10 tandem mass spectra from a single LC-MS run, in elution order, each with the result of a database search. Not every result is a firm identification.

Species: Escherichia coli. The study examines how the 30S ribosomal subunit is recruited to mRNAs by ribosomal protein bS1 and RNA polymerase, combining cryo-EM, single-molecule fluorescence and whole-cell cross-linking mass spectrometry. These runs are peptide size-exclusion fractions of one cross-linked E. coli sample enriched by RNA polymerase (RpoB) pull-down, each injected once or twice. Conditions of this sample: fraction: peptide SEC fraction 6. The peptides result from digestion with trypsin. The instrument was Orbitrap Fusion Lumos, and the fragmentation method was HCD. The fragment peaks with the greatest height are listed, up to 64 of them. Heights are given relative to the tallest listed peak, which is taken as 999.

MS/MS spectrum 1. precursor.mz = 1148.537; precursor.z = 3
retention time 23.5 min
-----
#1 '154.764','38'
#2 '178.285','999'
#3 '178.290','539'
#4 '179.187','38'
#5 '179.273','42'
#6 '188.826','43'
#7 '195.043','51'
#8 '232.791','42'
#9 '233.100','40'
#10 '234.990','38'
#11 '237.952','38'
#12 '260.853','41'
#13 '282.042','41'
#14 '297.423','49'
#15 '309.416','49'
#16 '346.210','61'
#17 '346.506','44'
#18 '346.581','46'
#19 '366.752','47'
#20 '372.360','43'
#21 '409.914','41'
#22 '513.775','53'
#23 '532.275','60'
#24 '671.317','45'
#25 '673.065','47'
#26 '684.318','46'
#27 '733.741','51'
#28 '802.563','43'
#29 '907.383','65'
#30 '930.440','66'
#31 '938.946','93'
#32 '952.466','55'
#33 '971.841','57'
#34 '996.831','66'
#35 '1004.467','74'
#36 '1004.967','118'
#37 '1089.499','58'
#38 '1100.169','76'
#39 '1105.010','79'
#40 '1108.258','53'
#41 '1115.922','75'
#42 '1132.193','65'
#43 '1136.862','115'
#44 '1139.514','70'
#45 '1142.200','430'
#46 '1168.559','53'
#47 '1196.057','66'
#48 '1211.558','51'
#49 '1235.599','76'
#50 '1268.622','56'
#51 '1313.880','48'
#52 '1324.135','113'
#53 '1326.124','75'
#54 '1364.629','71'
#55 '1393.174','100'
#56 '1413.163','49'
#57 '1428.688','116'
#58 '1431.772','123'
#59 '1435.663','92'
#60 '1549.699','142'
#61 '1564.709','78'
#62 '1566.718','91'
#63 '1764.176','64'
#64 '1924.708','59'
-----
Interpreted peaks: 1142.200 = parent-H2O+++; 1549.699 = y14-NH3; 1004.967 = b18++ isotope; 1324.135 = y24++; 938.946 = b17++; 1435.663 = y13; 1566.718 = y14; 1564.709 = b14; 1235.599 = y11; 1326.124 = b24++; 1004.467 = b18++; 1364.629 = y12; 1139.514 = b21-NH3++; 930.440 = b17-NH3++; 1196.057 = b22-NH3++; 907.383 = y8; 346.210 = y3; 532.275 = y5; 1089.499 = y20++; 1268.622 = b23++
Hits:
#1 ENSQEAHEAIRPSDVNVMAESLKDMEADAQK selected as M+1	90%
Species: Escherichia coli
Precursor neutral mass: 3442.589 Da (M+1 peak)

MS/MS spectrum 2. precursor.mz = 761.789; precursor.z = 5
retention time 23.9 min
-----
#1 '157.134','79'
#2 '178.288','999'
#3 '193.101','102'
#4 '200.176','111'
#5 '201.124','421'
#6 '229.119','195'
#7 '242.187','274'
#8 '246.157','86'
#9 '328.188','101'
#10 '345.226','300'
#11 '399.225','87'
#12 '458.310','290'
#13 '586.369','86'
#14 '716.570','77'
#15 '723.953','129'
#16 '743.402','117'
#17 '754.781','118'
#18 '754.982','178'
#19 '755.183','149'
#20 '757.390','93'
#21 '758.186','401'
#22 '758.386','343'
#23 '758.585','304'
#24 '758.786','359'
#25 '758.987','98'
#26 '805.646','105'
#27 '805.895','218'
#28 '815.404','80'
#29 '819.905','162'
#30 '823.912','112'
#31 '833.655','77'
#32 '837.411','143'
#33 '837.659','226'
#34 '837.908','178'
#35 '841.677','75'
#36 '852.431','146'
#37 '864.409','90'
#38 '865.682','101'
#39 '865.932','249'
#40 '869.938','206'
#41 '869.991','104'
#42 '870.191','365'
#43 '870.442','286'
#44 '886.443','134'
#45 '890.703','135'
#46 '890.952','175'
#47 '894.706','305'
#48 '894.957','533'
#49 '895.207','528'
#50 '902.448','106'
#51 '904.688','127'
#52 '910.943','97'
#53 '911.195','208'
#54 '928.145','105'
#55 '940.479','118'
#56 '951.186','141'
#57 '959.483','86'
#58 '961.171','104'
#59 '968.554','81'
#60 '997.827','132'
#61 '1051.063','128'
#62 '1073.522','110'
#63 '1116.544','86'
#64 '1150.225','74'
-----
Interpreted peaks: 201.124 = a2; 758.186 = parent-NH3^5; 758.786 = parent-NH3^5 3rd isotope; 758.386 = parent-NH3^5 isotope; 758.585 = parent-NH3^5 2nd isotope; 345.226 = y3; 458.310 = y4; 229.119 = b2; 1051.063 = y20++; 1073.522 = b30+++; 902.448 = b25+++; 961.171 = y26+++; 328.188 = b3; 399.225 = b4; 586.369 = y5; 246.157 = y2
Hits:
#1 DIVAIGC(+57.02)HGQTVWHEPTGVAPHTLQIGDNNQIVAR selected as M+1	85%
#2 something unlisted	15%
Species: Escherichia coli
Precursor neutral mass: 3803.909 Da (M+1 peak)

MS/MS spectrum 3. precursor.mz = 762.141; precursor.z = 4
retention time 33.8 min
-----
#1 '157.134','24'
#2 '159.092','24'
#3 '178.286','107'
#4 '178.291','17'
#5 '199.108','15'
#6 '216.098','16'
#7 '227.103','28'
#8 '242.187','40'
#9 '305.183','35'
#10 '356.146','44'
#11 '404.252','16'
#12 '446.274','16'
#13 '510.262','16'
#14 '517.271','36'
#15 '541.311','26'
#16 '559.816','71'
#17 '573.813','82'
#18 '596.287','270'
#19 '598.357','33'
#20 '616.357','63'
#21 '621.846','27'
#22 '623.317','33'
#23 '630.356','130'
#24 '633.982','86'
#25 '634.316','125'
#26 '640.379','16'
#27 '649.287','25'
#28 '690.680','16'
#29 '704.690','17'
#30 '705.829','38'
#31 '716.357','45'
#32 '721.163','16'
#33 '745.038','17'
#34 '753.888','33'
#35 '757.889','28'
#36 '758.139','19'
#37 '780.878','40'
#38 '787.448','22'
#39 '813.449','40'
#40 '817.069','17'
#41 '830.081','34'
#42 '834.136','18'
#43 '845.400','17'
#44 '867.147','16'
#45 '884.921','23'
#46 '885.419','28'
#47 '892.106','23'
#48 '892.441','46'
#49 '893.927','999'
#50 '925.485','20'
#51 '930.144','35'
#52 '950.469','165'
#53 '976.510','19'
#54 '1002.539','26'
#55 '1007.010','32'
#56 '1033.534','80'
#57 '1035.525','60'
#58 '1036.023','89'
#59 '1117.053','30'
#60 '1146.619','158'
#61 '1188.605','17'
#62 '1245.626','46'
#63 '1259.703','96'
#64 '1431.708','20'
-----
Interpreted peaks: 893.927 = y16++; 596.287 = y16+++; 950.469 = y17++; 1146.619 = b10; 630.356 = b11++; 634.316 = y17+++ isotope; 1259.703 = b11; 1036.023 = y19++ isotope; 633.982 = y17+++; 573.813 = b10++; 1033.534 = b9; 1035.525 = y19++; 1245.626 = y12; 716.357 = y13++; 356.146 = internal PEE; 813.449 = b7; 242.187 = b2; 780.878 = y14++; 517.271 = b9++; 305.183 = y3; 598.357 = b5; 623.317 = y12++; 1007.010 = y18++; 1117.053 = y20++; 885.419 = y16-NH3++; 757.889 = parent-NH3++++; 227.103 = internal PE; 621.846 = b11-NH3++; 1002.539 = y9; 541.311 = y5; 159.092 = Imm-W; 884.921 = y16-H2O++; 787.448 = y7; 1431.708 = y13; 976.510 = b8; 758.139 = parent-NH3++++ isotope; 1188.605 = y11; 745.038 = y20+++; 845.400 = y15++; 404.252 = y4; 640.379 = y6; 216.098 = internal SQ; 690.680 = y19+++; 199.108 = internal PE-CO
Hits:
#1 VK(+14.02)NELSQYGILPEEWGGESQFVHVSAK	65%
#2 VKNE(+14.02)LSQYGILPEEWGGESQFVHVSAK	25%
The site of the modification is ambiguous.
Species: Escherichia coli
Precursor neutral mass: 3044.535 Da

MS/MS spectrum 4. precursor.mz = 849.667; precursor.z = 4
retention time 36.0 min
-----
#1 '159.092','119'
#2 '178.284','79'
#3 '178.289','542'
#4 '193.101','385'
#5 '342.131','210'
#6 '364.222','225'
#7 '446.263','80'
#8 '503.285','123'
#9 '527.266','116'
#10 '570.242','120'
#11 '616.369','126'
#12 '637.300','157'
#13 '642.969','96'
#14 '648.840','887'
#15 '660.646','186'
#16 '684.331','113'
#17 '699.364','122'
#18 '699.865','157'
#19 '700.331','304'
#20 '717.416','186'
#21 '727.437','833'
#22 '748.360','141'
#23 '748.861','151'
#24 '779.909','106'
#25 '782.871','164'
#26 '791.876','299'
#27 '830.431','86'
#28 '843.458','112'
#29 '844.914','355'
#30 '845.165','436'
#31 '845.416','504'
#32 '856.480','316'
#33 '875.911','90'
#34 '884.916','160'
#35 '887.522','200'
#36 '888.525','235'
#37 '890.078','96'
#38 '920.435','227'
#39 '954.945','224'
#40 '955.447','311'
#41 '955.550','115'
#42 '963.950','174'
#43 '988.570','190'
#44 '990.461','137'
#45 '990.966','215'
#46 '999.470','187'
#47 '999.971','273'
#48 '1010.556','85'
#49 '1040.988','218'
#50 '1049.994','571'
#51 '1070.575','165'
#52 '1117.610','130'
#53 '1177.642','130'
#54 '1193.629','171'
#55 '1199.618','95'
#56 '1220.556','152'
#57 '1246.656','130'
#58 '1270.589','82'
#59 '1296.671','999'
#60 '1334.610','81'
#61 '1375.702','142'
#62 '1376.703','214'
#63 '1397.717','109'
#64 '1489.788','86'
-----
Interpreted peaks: 1296.671 = y12; 648.840 = y12++; 727.437 = y7; 1049.994 = b20++; 845.416 = parent-NH3++++ isotope; 845.165 = parent-NH3++++; 844.914 = parent-H2O++++; 856.480 = y8; 955.447 = b18-H2O++ isotope; 700.331 = b20+++; 791.876 = b15++; 999.971 = b19++ isotope; 920.435 = b17++; 364.222 = y7++; 954.945 = b18-H2O++; 1040.988 = b20-H2O++; 990.966 = b19-H2O++ isotope; 342.131 = internal PED; 999.470 = b19++; 963.950 = b18++; 1070.575 = y10; 782.871 = b15-H2O++; 884.916 = b16++; 699.865 = y13++ isotope; 1220.556 = b23++; 748.861 = b14++ isotope; 748.360 = b14++; 990.461 = b19-H2O++; 699.364 = y13++; 570.242 = internal PEDVE; 159.092 = Imm-W; 955.550 = y9; 684.331 = b13++; 1397.717 = y13; 890.078 = b25+++; 642.969 = b18+++; 1199.618 = y11; 875.911 = b16-H2O++; 1334.610 = b25++; 446.263 = y4
Hits:
#1 LNAFHAHGVYGEAQSWASATPEDVEPLADALK selected as M+1	90%
Species: Escherichia coli
Precursor neutral mass: 3394.639 Da (M+1 peak)

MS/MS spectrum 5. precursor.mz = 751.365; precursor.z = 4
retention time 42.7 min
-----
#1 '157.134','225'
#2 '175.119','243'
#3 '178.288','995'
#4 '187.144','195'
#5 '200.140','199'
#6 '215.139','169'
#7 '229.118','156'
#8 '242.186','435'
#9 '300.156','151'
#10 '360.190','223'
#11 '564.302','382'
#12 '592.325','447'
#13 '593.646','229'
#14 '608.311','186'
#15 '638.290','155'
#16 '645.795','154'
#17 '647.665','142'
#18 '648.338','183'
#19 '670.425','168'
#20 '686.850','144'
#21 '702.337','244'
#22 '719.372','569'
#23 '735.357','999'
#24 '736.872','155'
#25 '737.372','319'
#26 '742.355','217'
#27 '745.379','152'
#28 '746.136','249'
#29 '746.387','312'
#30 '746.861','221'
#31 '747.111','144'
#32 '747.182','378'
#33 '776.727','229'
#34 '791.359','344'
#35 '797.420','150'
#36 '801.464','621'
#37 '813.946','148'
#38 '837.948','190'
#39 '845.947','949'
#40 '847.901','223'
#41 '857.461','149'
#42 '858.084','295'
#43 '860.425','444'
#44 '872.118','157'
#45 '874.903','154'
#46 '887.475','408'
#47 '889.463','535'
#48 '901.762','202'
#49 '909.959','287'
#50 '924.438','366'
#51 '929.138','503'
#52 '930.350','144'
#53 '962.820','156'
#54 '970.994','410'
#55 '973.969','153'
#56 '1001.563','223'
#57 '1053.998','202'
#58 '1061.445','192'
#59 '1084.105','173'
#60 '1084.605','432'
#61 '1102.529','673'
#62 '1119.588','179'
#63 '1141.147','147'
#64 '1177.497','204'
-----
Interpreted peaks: 845.947 = y15++; 889.463 = y16++; 970.994 = y17++; 887.475 = y8-NH3; 564.302 = y15+++; 175.119 = y1; 746.861 = parent-NH3++++; 1061.445 = b10; 648.338 = y11++; 300.156 = b3; 797.420 = y14++; 857.461 = y16-CH4SO++; 813.946 = y15-CH4SO++; 747.111 = parent-NH3++++ isotope; 930.350 = b9-H2O; 647.665 = y17+++
Hits:
#1 EGIMDEGESLYSPANIMLM(+15.99)HHVTAALR selected as M+1	50%
#2 EGIMDEGESLYSPANIM(+15.99)LMHHVTAALR selected as M+1	40%
The site of the modification is ambiguous.
Species: Escherichia coli
Precursor neutral mass: 3001.431 Da (M+1 peak)

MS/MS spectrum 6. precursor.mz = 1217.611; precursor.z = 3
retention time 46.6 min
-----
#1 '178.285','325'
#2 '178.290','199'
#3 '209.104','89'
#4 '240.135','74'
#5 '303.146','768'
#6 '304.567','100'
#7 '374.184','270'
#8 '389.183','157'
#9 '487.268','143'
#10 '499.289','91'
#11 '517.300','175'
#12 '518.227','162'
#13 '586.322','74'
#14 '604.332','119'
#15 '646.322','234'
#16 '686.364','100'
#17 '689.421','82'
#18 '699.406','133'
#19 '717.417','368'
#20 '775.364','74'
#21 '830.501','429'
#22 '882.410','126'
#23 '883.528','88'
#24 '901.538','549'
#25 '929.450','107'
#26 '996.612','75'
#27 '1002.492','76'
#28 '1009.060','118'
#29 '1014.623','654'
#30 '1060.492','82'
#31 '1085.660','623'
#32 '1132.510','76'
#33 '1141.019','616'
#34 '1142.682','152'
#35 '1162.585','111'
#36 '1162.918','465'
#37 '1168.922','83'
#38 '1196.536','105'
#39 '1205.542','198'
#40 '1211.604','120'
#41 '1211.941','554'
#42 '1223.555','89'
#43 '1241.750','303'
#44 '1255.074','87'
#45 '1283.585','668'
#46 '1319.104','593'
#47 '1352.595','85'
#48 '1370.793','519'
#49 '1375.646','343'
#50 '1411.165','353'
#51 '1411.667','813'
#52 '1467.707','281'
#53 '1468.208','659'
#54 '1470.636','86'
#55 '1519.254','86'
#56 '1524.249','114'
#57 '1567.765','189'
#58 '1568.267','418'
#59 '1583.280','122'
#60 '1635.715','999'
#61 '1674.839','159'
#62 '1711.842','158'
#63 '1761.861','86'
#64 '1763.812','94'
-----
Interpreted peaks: 1635.715 = y14; 1411.667 = y25++ isotope; 303.146 = y2; 1283.585 = y22++; 1468.208 = y26++ isotope; 1014.623 = b10; 1085.660 = b11; 1141.019 = y19++; 1319.104 = y23++; 1211.941 = parent-NH3+++; 901.538 = b9; 1370.793 = b14; 830.501 = b8; 1568.267 = y28++ isotope; 717.417 = b7; 1411.165 = y25++; 1375.646 = y24++; 1241.750 = b13; 1467.707 = y26++; 374.184 = y3; 646.322 = internal PYQEK; 1205.542 = y20++; 1567.765 = y28++; 517.300 = b5; 518.227 = internal EPYQ; 1674.839 = b31++; 389.183 = internal PYQ; 1142.682 = b12; 487.268 = y4; 699.406 = b7-H2O; 882.410 = y15++; 1211.604 = parent-H2O+++; 604.332 = b6; 1524.249 = y27++; 929.450 = y8; 1196.536 = y20-H2O++; 686.364 = y6; 1763.812 = y15; 499.289 = b5-H2O; 1223.555 = y10; 209.104 = internal AH; 883.528 = b9-H2O; 1255.074 = y21++; 1761.861 = y32++; 1352.595 = y11; 1060.492 = y9; 689.421 = a7; 1132.510 = y19-NH3++; 996.612 = b10-H2O; 586.322 = b6-H2O
Hits:
#1 KTSSLSILAIAGVEPYQEKPGEEYMNEAQLAHF	99%
Species: Escherichia coli
Precursor neutral mass: 3649.811 Da

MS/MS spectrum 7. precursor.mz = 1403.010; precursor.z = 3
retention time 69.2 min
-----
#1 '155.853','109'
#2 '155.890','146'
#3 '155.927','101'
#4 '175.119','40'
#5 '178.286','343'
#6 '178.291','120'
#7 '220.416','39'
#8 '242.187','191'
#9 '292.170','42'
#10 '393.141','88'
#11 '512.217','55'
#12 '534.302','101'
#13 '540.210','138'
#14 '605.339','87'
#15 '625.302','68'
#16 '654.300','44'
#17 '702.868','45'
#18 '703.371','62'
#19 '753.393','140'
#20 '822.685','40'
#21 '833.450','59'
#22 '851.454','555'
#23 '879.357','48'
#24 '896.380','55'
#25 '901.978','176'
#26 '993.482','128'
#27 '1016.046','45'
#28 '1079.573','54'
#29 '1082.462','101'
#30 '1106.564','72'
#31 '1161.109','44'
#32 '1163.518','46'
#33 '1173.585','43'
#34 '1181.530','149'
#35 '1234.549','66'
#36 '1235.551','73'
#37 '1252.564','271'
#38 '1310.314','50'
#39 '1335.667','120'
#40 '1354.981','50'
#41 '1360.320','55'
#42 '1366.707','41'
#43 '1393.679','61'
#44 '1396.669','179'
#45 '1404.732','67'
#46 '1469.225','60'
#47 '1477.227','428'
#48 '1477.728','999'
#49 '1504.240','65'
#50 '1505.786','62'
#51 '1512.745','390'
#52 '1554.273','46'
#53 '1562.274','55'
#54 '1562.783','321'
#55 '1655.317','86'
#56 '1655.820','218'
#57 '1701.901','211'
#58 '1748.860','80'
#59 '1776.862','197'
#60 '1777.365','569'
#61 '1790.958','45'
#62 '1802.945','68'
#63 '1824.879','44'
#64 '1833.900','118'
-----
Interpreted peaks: 1477.728 = y27++ isotope; 1777.365 = y33++ isotope; 851.454 = y16++; 1477.227 = y27++; 1512.745 = y28++; 1562.783 = y29++ isotope; 1252.564 = b11; 1655.820 = y30++ isotope; 1701.901 = y16; 1776.862 = y33++; 1396.669 = parent-NH3+++; 901.978 = y17++; 1181.530 = b10; 753.393 = y14++; 540.210 = b4; 993.482 = y9; 1335.667 = y24++; 534.302 = y5; 1082.462 = b9; 393.141 = b3; 605.339 = y6; 1655.317 = y30++; 1235.551 = b11-NH3; 1106.564 = y10; 1802.945 = y17; 1404.732 = y13; 1234.549 = b11-H2O; 1504.240 = y28-NH3++; 1505.786 = y14; 703.371 = y13++ isotope; 833.450 = y8; 512.217 = a4; 1562.274 = y29++; 896.380 = b8; 1079.573 = y20++; 879.357 = b8-NH3; 1163.518 = b10-H2O; 702.868 = y13++; 1161.109 = y21++; 1824.879 = y34-NH3++; 175.119 = y1
Hits:
#1 YDNFIGGEWVAPADGEYYQNLTPVTGQLLC(+57.02)EVASSGKR selected as M+2	99%
Species: Escherichia coli
Precursor neutral mass: 4206.008 Da (M+2 peak)

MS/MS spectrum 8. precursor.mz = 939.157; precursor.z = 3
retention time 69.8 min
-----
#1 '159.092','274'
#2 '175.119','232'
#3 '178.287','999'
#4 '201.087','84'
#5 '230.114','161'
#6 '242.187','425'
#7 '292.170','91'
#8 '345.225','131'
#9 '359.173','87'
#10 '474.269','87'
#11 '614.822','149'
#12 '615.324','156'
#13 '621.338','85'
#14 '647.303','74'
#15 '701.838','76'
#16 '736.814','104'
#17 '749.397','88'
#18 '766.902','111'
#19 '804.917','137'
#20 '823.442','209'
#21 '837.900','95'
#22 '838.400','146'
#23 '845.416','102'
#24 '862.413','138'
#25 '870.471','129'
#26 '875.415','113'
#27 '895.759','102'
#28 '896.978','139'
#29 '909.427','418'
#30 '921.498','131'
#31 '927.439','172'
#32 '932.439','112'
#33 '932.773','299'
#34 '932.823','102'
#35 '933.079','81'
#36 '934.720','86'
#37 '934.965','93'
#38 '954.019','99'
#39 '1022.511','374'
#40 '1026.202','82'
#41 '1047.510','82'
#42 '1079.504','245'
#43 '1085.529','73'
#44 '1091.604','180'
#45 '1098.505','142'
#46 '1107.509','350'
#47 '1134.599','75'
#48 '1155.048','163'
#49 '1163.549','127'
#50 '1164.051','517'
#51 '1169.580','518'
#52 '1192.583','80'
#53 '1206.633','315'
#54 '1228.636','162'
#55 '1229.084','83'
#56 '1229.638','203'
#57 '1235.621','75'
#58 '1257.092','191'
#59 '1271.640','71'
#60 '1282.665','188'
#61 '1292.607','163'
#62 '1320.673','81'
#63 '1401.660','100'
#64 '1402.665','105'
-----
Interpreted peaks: 1169.580 = y9; 909.427 = y7; 1022.511 = y8; 1206.633 = b13; 175.119 = y1; 823.442 = b17++; 1282.665 = y10; 1091.604 = b12; 896.978 = b18++; 804.917 = y13++; 921.498 = b10; 345.225 = y3; 766.902 = b16++; 932.823 = parent-H2O+++; 749.397 = y6; 474.269 = y4; 621.338 = y5; 1320.673 = b25++; 1235.621 = b23++
Hits:
#1 MIGAGAHLAVGIDPTQLFLC(+57.02)QFEAVR selected as M+1	90%
Species: Escherichia coli
Precursor neutral mass: 2814.449 Da (M+1 peak)

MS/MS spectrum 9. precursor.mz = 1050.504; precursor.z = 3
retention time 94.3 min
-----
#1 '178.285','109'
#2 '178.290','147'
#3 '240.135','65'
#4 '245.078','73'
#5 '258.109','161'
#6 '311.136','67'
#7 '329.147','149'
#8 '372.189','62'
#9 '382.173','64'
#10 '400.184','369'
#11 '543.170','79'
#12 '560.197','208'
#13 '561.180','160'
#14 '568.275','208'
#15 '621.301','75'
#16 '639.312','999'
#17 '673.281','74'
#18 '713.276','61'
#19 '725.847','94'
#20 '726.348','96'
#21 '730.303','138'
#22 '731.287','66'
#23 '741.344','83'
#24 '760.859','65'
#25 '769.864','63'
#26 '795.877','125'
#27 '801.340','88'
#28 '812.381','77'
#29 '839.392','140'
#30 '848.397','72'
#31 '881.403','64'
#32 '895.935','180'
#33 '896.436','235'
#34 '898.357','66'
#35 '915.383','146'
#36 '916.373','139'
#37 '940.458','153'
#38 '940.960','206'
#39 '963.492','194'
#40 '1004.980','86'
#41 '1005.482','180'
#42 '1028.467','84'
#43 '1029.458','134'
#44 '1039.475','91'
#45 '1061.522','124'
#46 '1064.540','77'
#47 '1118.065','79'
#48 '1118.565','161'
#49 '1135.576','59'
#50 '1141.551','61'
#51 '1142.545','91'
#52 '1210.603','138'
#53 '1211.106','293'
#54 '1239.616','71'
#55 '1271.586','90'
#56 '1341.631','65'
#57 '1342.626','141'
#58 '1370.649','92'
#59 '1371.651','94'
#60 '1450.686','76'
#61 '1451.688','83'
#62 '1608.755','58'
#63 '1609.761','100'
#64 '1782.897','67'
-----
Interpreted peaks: 639.312 = b8; 400.184 = b5; 568.275 = b7; 560.197 = y6; 963.492 = b11; 258.109 = internal AGE; 329.147 = b4; 915.383 = y10; 730.303 = y8; 1609.761 = b18 isotope; 801.340 = y9; 1028.467 = y11; 1451.688 = b16 isotope; 543.170 = y6-NH3; 1064.540 = b12; 1450.686 = b16; 621.301 = b8-H2O; 673.281 = y7; 245.078 = y2-NH3; 311.136 = b4-H2O; 898.357 = y10-NH3; 240.135 = internal APA; 1341.631 = y14; 382.173 = b5-H2O; 372.189 = a5; 1141.551 = y12; 713.276 = y8-NH3; 1135.576 = b13; 1608.755 = b18
Hits:
#1 AAGEAPAAPQVTAEDASASLAELLNAGLGGSD(-18.01)NE	45%
#2 AAGEAPAAPQVTAEDASASLAELLNAGLGGS(-18.01)DNE	40%
#3 something unlisted	15%
The site of the modification is ambiguous.
Species: Escherichia coli
Precursor neutral mass: 3148.490 Da

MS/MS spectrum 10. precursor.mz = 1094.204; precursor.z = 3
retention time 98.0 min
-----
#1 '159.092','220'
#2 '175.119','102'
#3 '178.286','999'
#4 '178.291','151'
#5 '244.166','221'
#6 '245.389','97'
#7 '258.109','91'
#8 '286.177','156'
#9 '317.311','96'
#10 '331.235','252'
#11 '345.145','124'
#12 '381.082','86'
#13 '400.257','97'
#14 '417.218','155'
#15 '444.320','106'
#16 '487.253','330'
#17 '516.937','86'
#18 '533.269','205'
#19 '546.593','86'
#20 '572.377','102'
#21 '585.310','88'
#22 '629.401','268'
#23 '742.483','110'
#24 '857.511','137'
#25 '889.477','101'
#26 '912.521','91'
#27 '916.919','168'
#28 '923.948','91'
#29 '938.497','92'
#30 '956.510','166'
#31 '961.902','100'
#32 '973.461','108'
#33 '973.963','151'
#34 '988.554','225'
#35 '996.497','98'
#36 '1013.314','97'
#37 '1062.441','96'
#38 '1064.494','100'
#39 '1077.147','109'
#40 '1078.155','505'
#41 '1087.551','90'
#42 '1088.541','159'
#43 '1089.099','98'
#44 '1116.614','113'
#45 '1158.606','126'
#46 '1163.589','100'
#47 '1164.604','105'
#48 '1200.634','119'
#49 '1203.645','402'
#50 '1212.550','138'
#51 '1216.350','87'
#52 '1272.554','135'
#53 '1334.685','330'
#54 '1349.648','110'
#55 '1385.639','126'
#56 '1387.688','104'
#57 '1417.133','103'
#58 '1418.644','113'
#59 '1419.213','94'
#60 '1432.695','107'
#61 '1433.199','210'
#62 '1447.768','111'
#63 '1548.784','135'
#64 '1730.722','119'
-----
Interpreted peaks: 1203.645 = y12; 1334.685 = y13; 629.401 = y7; 331.235 = y3; 988.554 = y10; 159.092 = Imm-W; 286.177 = b3; 417.218 = b4; 857.511 = y9; 1272.554 = b13; 1385.639 = b14; 1116.614 = y11; 1447.768 = y14; 742.483 = y8; 444.320 = y4; 572.377 = y6; 585.310 = b6
Hits:
#1 TLAMPADTNANGDIFGGWLMSQMDIGGAILAK selected as M+1	99%
Species: Escherichia coli
Precursor neutral mass: 3279.590 Da (M+1 peak)